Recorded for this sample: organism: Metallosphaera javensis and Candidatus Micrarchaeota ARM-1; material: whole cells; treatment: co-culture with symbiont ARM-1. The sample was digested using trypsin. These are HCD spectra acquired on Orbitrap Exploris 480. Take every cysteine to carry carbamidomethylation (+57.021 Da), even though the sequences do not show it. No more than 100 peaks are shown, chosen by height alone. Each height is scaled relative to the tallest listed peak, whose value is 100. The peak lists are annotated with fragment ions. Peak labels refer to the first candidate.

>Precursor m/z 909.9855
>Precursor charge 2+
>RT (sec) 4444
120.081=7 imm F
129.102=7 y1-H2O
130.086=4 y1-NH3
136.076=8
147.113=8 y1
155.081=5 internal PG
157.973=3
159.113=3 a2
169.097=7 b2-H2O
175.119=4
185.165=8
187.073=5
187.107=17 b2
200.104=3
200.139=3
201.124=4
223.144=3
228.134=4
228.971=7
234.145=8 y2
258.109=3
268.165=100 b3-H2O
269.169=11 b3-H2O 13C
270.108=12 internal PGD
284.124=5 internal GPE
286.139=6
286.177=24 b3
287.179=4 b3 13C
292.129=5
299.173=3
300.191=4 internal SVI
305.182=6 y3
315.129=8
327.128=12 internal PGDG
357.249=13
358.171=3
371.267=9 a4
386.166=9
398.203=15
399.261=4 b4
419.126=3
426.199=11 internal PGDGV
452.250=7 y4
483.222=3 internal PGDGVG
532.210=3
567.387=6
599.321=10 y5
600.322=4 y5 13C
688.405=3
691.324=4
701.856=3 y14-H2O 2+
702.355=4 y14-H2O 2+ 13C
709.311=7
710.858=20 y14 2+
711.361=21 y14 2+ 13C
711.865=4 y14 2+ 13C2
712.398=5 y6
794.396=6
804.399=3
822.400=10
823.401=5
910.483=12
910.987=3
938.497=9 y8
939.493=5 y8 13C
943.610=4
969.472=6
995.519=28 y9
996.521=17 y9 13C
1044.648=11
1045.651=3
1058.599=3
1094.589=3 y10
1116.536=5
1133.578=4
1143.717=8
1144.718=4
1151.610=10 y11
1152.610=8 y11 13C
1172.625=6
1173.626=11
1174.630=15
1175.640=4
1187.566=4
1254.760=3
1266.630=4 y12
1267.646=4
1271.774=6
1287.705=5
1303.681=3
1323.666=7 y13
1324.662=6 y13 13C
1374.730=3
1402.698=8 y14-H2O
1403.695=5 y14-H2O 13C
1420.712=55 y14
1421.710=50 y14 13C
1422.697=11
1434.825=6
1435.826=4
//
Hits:
#1 VSVIPGDGVGPEIFFASK [0.99]
Mods: none
Elemental formula: C85H131N19O25
Calculated mass: 1817.9564 Da
Precursor error: +0.1 ppm
Intensity explained: 64%
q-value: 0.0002